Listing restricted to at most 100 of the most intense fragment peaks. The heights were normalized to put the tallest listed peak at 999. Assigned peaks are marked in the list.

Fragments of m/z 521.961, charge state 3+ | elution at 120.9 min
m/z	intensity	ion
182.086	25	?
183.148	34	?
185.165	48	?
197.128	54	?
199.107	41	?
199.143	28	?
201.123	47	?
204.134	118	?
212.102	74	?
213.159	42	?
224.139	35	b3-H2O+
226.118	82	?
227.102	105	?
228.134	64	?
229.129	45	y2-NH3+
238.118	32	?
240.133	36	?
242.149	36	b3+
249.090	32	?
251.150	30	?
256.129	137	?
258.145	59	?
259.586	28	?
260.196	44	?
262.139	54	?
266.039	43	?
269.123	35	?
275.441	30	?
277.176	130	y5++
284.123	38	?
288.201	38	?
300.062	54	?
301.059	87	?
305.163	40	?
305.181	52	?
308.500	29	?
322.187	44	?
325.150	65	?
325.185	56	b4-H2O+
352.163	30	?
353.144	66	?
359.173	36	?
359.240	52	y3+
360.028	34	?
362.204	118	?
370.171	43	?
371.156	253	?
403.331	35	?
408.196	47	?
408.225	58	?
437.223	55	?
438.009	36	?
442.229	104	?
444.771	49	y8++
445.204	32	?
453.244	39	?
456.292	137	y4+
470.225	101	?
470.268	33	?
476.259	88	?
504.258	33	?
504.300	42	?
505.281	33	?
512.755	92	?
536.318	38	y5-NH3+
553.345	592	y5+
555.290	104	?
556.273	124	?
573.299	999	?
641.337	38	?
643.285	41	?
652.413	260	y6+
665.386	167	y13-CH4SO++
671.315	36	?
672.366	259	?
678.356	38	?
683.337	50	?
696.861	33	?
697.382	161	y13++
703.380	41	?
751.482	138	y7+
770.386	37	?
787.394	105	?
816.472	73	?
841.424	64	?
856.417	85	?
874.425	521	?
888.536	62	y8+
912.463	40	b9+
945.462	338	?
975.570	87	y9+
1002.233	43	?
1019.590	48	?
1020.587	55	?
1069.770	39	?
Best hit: GLATM(ox)VSHVVPPLAR
Estimated probability: 0.99
Modifications: oxidation on M5
Elemental formula: C69H118N20O19S
Theoretical neutral mass: 1562.8603 Da
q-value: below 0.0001

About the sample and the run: The sample was obtained from Chlorobaculum tepidum TLS. Recorded for this sample: material: whole cell lysate; time: 40 hours post incubation. The proteins were cleaved with trypsin. The method of fragmentation was HCD.